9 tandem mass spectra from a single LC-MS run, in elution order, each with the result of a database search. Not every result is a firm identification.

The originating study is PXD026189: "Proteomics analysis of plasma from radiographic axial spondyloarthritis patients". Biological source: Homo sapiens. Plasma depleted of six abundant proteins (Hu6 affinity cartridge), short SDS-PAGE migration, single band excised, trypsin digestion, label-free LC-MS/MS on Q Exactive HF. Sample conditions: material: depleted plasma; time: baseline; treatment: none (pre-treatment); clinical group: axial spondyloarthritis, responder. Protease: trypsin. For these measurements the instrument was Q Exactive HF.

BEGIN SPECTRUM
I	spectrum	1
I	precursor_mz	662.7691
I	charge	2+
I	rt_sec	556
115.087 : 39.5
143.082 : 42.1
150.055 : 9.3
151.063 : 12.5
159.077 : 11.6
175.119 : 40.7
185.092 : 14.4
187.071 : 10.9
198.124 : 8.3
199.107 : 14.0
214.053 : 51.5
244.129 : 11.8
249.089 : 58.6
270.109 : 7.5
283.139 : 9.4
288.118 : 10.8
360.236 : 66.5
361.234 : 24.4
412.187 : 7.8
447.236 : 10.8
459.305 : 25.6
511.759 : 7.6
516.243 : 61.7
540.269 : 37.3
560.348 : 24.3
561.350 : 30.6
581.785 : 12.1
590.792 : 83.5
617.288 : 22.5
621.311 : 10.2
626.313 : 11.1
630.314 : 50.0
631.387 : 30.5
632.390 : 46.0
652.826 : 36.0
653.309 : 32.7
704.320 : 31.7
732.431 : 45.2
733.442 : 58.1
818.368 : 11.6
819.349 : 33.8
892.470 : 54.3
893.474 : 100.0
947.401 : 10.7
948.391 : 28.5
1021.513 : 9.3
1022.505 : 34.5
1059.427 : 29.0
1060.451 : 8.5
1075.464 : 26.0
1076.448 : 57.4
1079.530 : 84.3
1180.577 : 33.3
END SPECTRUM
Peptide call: TM[+15.9949]QEN[+0.9840]STPRED
Est. probability: 0.98
Modifications: oxidation on M2 and deamidation on N5
Ion assignments:
- 185.092: b2-64
- 249.089: b2
- 516.243: y4
- 617.288: y5
- 704.320: y6
- 819.349: y7
- 948.391: y8
- 1059.427: y9-17
- 1076.448: y9

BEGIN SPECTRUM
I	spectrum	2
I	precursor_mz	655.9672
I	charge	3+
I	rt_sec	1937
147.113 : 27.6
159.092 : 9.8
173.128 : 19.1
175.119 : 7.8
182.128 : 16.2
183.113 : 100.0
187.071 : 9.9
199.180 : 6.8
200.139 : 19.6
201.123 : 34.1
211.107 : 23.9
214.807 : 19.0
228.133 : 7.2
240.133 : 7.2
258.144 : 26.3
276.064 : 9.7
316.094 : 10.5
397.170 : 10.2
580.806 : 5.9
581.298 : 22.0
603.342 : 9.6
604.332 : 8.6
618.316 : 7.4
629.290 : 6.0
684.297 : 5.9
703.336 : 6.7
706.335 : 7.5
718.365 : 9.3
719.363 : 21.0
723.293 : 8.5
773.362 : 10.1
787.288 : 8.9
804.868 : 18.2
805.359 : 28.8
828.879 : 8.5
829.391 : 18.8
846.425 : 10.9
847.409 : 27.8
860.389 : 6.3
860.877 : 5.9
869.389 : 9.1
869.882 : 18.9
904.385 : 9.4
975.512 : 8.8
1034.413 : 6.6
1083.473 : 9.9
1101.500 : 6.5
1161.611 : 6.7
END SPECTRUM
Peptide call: QVEGM[+15.9949]EDWKQDSQLQ[+0.9840]K
Est. probability: 0.40
Other possibilities: QVEGM[+15.9949]EDWKQDSQ[+0.9840]LQK, 0.30; QVEGM[+15.9949]EDWKQ[+0.9840]DSQLQK, 0.25
Too few site-determining ions to place the modification firmly.
Ion assignments, taking the likeliest candidate:
- 147.113: y1
- 159.092: immonium W
- 200.139: a2
- 211.107: b2-17
- 228.133: b2
- 258.144: y2-18
- 397.170: b4-17
- 581.298: y9^2+
- 604.332: y5
- 703.336: y11^2+
- 719.363: y6
- 773.362: y13-64^2+
- 787.288: b7-18
- 805.359: y13^2+
- 829.391: y7-18
- 847.409: y7
- 860.877: y14-18^2+
- 869.882: y14^2+
- 975.512: y8

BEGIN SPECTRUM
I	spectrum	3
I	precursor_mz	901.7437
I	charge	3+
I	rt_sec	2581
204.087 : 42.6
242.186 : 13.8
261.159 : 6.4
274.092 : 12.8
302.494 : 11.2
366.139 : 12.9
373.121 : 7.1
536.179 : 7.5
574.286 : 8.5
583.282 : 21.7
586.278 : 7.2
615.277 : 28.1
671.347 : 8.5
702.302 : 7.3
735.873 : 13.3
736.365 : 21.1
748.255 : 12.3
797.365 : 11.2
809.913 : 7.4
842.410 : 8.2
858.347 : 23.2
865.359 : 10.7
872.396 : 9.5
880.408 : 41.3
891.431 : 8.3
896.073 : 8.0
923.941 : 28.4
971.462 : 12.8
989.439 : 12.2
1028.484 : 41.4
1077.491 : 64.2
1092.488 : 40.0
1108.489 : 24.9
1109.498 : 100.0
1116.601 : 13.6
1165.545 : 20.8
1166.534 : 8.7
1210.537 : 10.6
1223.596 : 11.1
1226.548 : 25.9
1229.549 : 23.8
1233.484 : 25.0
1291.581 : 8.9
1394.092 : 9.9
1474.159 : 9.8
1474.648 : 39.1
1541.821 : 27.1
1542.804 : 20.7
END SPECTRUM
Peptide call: C[+39.9949]TLKPC[+57.0215]DYPDIKHGGLYHENM[+15.9949]R
Est. probability: 0.35
Ion assignments:
- 536.179: int(PC[+57.0215]DY)
- 583.282: b5
- 615.277: y10^2+
- 702.302: y5
- 735.873: y12^2+
- 748.255: int(PC[+57.0215]DYPD)
- 797.365: b13-18^2+
- 858.347: b7
- 865.359: y6
- 880.408: prec-64^3+
- 896.073: prec-17^3+
- 971.462: y8-64
- 1028.484: y9-64
- 1077.491: y18-64^2+
- 1092.488: y9
- 1109.498: y18^2+
- 1165.545: y10-64
- 1229.549: y10
- 1233.484: b10
- 1474.648: b12

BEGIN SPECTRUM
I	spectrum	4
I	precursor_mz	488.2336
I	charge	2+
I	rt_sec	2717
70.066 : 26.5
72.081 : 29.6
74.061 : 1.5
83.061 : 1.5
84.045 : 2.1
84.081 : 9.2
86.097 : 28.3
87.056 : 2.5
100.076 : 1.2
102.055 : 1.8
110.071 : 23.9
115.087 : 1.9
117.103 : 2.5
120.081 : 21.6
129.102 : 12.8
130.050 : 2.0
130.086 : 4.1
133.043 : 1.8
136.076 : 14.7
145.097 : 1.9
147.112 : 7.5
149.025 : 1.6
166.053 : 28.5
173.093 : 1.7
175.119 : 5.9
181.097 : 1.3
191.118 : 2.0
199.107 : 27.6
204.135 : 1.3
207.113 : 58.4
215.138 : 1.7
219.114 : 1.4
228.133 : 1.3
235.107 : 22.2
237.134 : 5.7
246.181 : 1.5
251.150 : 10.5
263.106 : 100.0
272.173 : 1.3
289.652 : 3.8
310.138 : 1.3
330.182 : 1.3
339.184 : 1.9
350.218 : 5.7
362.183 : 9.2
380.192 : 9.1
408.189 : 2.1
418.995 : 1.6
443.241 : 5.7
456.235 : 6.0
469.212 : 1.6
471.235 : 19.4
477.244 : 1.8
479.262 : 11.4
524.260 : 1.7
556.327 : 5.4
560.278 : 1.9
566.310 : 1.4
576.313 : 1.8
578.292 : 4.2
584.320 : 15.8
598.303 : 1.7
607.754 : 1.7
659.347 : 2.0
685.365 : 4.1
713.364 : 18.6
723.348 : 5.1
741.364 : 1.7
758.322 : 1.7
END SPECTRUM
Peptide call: SFVHLEPM[+15.9949]
Est. probability: 0.95
Modifications: oxidation on M8
Ion assignments:
- 70.066: immonium P
- 72.081: immonium V
- 84.045: immonium E-18
- 86.097: immonium L/I
- 102.055: immonium E
- 110.071: immonium H
- 120.081: immonium F
- 166.053: y1
- 199.107: y2-64
- 207.113: a2
- 235.107: b2
- 237.134: int(VH)
- 251.150: int(HL)
- 263.106: y2
- 350.218: int(VHL)
- 362.183: y6-18^2+
- 380.192: int(HLE)
- 443.241: a4
- 456.235: prec-64^2+
- 471.235: b4
- 477.244: int(HLEP)
- 479.262: int(VHLE)
- 556.327: a5
- 566.310: b5-18
- 578.292: y5-64
- 584.320: b5
- 685.365: a6
- 713.364: b6
- 723.348: y6-18
- 741.364: y6

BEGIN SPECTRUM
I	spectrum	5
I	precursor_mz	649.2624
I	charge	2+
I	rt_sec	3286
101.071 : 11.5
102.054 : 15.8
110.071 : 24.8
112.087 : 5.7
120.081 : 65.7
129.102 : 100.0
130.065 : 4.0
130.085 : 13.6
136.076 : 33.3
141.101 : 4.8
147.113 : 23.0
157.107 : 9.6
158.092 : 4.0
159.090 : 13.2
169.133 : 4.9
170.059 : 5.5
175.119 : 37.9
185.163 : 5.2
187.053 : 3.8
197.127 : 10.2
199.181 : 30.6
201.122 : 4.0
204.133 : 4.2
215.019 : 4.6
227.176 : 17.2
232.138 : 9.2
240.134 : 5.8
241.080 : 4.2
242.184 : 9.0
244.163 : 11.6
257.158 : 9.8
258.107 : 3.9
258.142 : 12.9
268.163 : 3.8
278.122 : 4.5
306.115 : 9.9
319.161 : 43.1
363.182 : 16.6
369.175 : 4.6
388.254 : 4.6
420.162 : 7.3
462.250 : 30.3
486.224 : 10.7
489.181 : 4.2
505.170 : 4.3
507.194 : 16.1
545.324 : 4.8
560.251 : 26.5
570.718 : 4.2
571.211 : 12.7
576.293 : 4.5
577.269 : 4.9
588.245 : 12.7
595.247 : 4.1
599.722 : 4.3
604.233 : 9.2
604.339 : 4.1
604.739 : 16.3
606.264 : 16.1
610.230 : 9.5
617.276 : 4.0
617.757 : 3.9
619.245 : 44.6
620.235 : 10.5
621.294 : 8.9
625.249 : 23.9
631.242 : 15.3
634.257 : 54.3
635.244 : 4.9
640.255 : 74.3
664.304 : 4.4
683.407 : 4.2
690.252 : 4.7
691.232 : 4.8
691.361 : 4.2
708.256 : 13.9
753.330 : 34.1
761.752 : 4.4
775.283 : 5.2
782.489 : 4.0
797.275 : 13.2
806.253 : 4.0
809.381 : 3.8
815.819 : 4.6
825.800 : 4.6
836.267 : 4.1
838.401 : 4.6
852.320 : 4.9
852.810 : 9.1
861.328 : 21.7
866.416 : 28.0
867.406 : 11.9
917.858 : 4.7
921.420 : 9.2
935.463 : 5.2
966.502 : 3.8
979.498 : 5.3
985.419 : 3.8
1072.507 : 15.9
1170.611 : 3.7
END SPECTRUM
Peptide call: VGFYESDVMGR with a calcium ion in place of two protons (+37.947 Da) (unlocalised)
Est. probability: 0.75
Ion assignments:
- 112.087: immonium R-17
- 120.081: immonium F
- 129.102: a2
- 136.076: immonium Y
- 157.107: y1-18
- 158.092: y1-17
- 175.119: y1
- 232.138: y2
- 363.182: y3
- 462.250: y4
- 560.251: y5-17
- 571.211: y9^2+
- 577.269: y5
- 599.722: y10^2+
- 640.255: prec-18^2+
- 664.304: y6
- 836.267: b7

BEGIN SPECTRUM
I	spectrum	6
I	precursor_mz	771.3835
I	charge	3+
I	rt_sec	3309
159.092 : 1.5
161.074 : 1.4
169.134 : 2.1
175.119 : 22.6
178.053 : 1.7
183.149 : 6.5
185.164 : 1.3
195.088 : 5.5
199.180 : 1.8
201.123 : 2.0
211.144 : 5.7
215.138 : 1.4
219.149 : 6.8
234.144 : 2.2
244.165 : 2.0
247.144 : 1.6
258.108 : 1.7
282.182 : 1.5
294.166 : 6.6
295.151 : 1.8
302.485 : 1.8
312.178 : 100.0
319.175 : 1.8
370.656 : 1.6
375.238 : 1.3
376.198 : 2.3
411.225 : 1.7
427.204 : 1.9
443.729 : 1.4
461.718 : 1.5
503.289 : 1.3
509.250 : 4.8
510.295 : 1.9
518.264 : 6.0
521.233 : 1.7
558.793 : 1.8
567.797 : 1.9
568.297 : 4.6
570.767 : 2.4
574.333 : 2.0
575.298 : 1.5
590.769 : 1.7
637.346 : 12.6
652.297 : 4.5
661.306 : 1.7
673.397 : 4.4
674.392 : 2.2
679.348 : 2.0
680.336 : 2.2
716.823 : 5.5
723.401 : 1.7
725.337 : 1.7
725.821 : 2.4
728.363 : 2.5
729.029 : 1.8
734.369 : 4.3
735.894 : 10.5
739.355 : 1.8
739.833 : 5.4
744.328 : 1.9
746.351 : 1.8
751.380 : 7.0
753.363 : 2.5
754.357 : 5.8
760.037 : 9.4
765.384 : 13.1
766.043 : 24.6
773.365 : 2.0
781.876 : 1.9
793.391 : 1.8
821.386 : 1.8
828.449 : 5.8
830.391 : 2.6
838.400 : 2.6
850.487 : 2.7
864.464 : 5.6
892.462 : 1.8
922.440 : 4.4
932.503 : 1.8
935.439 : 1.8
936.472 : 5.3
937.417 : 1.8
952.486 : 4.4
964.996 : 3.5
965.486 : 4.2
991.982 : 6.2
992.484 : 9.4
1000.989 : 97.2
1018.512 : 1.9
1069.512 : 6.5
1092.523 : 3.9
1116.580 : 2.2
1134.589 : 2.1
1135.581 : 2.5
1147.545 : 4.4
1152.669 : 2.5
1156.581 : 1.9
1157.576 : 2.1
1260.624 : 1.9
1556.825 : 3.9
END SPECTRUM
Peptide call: EGAIHREELVYELNPLDHR, carrying a sodium ion in place of a proton (+21.982 Da) at an undetermined site
Est. probability: 0.90
Ion assignments:
- 175.119: y1
- 183.149: int(PL-28)
- 211.144: int(PL)
- 258.108: b3
- 294.166: y2-18
- 295.151: y2-17
- 312.178: y2
- 319.175: y5^2+
- 376.198: y6^2+
- 427.204: y3
- 461.718: b8^2+
- 509.250: b9-18^2+
- 518.264: b9^2+
- 558.793: b10-18^2+
- 567.797: b10^2+
- 637.346: y5
- 734.369: y6-17
- 751.380: y6
- 765.384: prec-18^3+
- 793.391: b7
- 838.400: b14^2+
- 864.464: y7
- 922.440: b8
- 991.982: b17-18^2+
- 992.484: b17-17^2+
- 1000.989: b17^2+
- 1018.512: b9-17
- 1069.512: b18^2+
- 1116.580: b10-18
- 1134.589: b10

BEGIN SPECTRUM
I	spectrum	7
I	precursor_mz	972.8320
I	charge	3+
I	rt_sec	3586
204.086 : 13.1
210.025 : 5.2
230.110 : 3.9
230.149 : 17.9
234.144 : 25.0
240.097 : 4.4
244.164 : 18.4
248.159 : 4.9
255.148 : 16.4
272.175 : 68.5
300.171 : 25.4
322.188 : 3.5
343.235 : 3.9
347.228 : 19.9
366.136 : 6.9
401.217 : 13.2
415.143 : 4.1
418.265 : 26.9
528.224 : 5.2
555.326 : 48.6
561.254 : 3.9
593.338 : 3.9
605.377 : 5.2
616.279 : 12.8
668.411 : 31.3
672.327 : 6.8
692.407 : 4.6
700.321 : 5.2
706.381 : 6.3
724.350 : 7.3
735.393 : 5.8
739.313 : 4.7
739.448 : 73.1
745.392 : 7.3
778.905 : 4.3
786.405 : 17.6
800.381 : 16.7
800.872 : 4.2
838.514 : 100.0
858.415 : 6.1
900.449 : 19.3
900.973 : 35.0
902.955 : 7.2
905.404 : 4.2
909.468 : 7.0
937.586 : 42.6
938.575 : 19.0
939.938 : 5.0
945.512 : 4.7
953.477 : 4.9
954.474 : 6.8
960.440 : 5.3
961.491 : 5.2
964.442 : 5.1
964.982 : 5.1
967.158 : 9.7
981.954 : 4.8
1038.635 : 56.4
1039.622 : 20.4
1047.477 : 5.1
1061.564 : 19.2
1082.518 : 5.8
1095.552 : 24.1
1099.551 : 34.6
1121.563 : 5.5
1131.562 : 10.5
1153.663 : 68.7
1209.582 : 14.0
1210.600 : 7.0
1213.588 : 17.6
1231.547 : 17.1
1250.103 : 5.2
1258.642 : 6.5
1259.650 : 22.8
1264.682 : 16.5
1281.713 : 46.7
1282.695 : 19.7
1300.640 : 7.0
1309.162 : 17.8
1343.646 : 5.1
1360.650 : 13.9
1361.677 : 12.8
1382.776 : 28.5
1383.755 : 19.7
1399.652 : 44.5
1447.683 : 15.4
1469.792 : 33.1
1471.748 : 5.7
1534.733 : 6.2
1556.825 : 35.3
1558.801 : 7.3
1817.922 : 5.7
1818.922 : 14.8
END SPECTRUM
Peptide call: WITKQQ[+0.9840]NAQGGFSSTQDTVVALHALSK
Est. probability: 0.45
Other possibilities: WITKQ[+0.9840]QNAQGGFSSTQDTVVALHALSK, 0.40; WITKQQN[+0.9840]AQGGFSSTQDTVVALHALSK, 0.10
Too few site-determining ions to place the modification firmly.
Ion assignments, taking the likeliest candidate:
- 230.149: int(TK)
- 234.144: y2
- 272.175: a2
- 300.171: b2
- 322.188: int(ALH)
- 343.235: int(ITK)
- 347.228: y3
- 401.217: b3
- 418.265: y4
- 555.326: y5
- 668.411: y6
- 672.327: b12-17^2+
- 724.350: b13^2+
- 735.393: y14^2+
- 739.448: y7
- 778.905: y15^2+
- 786.405: b6
- 838.514: y8
- 900.449: b7
- 900.973: y18-17^2+
- 909.468: y18^2+
- 937.586: y9
- 939.938: b17^2+
- 953.477: b8-18
- 954.474: b8-17
- 964.982: y19-17^2+
- 967.158: prec-17^3+
- 981.954: b18-17^2+
- 1038.635: y10
- 1082.518: b9-17
- 1099.551: b9
- 1121.563: y22-18^2+
- 1153.663: y11
- 1213.588: b11
- 1250.103: b23^2+
- 1258.642: y24^2+
- 1264.682: y12-17
- 1281.713: y12
- 1300.640: y25-17^2+
- 1309.162: y25^2+
- 1343.646: b12-17
- 1360.650: b12
- 1382.776: y13
- 1447.683: b13
- 1469.792: y14
- 1534.733: b14
- 1556.825: y15
- 1817.922: y18

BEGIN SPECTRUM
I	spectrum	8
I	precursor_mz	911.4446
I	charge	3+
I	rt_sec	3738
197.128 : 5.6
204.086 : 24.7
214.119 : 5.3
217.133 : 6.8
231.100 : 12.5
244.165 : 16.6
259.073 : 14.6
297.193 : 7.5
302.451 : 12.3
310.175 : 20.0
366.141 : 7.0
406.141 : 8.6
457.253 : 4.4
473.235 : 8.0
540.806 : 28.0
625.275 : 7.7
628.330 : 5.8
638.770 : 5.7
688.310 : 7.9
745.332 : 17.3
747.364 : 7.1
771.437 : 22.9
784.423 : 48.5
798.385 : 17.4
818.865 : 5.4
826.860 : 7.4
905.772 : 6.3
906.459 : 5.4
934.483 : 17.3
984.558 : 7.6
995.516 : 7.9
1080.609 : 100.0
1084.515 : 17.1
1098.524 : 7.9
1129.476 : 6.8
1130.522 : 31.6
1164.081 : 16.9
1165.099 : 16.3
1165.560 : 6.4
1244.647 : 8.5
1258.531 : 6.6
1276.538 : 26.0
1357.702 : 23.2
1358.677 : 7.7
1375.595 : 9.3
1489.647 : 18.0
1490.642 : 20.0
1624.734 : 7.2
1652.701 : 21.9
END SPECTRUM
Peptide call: no peptide assigned

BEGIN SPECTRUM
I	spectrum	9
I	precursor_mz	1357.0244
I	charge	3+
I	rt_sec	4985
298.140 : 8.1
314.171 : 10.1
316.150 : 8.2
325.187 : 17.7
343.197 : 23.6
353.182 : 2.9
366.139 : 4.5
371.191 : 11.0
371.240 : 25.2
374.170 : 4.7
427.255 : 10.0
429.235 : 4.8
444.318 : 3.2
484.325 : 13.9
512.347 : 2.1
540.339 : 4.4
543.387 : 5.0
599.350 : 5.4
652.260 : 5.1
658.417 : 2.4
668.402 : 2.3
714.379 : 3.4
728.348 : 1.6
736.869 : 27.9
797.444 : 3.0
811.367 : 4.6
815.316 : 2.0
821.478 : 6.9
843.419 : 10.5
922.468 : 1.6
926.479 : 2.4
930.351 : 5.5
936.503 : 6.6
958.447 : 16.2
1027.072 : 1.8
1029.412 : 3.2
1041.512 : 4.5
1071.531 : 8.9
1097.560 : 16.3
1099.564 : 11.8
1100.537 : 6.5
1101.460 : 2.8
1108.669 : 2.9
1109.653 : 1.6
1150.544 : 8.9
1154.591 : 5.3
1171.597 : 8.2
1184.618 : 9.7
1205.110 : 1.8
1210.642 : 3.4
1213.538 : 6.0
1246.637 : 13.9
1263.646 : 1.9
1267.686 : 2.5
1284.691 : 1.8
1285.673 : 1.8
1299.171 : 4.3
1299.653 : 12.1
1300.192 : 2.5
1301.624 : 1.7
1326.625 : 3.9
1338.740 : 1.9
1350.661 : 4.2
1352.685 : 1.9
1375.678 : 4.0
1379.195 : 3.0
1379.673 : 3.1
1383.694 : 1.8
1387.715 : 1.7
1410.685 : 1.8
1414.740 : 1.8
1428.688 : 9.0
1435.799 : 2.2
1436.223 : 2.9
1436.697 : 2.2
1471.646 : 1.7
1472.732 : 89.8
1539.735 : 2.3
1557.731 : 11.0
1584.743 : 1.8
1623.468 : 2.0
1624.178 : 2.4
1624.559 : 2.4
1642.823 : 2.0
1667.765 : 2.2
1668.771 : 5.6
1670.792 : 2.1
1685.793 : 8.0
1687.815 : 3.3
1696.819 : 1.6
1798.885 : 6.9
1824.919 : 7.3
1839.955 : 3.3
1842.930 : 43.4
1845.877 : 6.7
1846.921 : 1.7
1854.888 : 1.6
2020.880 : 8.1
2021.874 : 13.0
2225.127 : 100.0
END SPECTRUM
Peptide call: DLEIEVVLFHPNYNIN[+0.9840]GKKEAGIPEFYDYDVALIK isolated at M+2
Est. probability: 0.45
Other possibilities: DLEIEVVLFHPNYNINGKKEAGIPEFYDYDVALIK isolated at M+3, 0.30; DLEIEVVLFHPNYN[+0.9840]INGKKEAGIPEFYDYDVALIK isolated at M+2, 0.10; DLEIEVVLFHPN[+0.9840]YNINGKKEAGIPEFYDYDVALIK isolated at M+2, 0.05
A deamidated peptide is hard to tell from a heavier isotope of the unmodified one.
Ion assignments, taking the likeliest candidate:
- 371.191: int(EAGI)
- 374.170: int(PEF)
- 444.318: y4
- 543.387: y5
- 652.260: int(PEFYD)
- 658.417: y6
- 728.348: y12-17^2+
- 736.869: y12^2+
- 821.478: y7
- 936.503: y8
- 1099.564: y9
- 1246.637: y10
- 1375.678: y11
- 1379.195: y24-18^2+
- 1379.673: y24-17^2+
- 1472.732: y12
- 1642.823: y14
- 1824.919: y16-18
- 1842.930: y16